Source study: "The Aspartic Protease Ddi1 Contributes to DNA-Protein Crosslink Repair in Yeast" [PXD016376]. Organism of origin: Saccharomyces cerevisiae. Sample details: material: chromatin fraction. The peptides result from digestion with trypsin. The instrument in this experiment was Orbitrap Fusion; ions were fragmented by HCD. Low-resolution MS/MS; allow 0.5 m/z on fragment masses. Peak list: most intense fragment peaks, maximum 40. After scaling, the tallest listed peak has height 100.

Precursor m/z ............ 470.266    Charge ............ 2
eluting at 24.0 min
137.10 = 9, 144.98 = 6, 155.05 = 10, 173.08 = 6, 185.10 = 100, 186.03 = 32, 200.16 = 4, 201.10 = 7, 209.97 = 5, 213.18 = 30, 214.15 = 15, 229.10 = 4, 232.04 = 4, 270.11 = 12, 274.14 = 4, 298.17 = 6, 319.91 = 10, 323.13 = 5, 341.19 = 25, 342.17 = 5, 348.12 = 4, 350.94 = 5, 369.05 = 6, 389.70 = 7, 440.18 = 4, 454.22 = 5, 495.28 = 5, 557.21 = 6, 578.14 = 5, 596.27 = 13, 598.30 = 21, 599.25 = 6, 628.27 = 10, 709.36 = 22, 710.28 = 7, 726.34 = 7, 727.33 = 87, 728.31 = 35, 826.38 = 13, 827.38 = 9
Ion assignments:
* 155.05 = y1
* 270.11 = y2
* 341.19 = y3
* 454.22 = y4
* 598.30 = y6
* 727.33 = y7
* 826.38 = y8
* 213.18 = b2
* 342.17 = b3
* 599.25 = b6
* 137.10 = y1-H2O
* 323.13 = y3-H2O
* 709.36 = y7-H2O
* 185.10 = a2
* 728.31 = y7 M+1
Best match: LVEGSIADK(+8)
Reliability: almost certain, 99%
Molecular formula: C34[13C]6H70N8[15N]2O15
Theoretical neutral mass: 938.5164 Da
Share of listed intensity explained: 67%
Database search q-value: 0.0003
Taxon: Saccharomyces cerevisiae